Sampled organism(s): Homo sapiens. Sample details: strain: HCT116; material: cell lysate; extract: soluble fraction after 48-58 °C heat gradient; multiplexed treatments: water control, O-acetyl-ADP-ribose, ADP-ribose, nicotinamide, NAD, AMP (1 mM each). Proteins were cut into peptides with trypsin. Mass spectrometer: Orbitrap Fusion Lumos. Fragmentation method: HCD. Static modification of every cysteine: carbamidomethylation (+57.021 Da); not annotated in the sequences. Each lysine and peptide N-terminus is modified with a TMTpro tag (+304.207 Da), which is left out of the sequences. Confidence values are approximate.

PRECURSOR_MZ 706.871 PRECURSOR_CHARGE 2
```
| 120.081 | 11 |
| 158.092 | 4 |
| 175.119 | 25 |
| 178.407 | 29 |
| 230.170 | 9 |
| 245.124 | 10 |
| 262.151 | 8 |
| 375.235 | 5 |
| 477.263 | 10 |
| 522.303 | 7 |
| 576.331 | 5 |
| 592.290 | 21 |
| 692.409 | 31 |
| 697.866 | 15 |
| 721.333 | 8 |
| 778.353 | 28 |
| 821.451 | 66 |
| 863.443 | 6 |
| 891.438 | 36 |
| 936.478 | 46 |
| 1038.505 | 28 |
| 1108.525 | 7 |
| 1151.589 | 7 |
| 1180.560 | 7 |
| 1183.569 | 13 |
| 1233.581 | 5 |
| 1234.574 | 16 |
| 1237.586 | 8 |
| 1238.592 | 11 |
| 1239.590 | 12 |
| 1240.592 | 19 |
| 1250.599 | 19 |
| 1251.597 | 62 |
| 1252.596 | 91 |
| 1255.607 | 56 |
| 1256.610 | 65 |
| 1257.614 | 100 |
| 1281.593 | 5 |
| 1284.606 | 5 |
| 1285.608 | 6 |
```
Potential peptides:
1) GDDEGIFISR: very high, 99%
Bonds covered: 8 of 9; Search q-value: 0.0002; Protein: Protein scribble homolog (SCRIB, Q14160); Residues: 753-762; Measured neutral mass: 1411.727 Da; Stretches of unproven order: G1-D2
Annotated peaks:
```
| 120.081 | 11 | imm. F
| 158.092 | 4 | y1-NH3
| 175.119 | 25 | y1
| 178.407 | 29 | none
| 230.170 | 9 | none
| 245.124 | 10 | y2-NH3
| 262.151 | 8 | y2
| 375.235 | 5 | y3
| 477.263 | 10 | b2
| 522.303 | 7 | y4
| 576.331 | 5 | none
| 592.290 | 21 | b3
| 692.409 | 31 | y6
| 697.866 | 15 | precursor-H2O 2+
| 721.333 | 8 | b4
| 778.353 | 28 | b5
| 821.451 | 66 | y7
| 863.443 | 6 | a6
| 891.438 | 36 | b6
| 936.478 | 46 | y8
| 1038.505 | 28 | b7
| 1108.525 | 7 | none
| 1151.589 | 7 | b8
| 1180.560 | 7 | none
| 1183.569 | 13 | none
| 1233.581 | 5 | none
| 1234.574 | 16 | none
| 1237.586 | 8 | none
| 1238.592 | 11 | none
| 1239.590 | 12 | none
| 1240.592 | 19 | none
| 1250.599 | 19 | none
| 1251.597 | 62 | none
| 1252.596 | 91 | none
| 1255.607 | 56 | none
| 1256.610 | 65 | none
| 1257.614 | 100 | none
| 1281.593 | 5 | none
| 1284.606 | 5 | none
| 1285.608 | 6 | none
```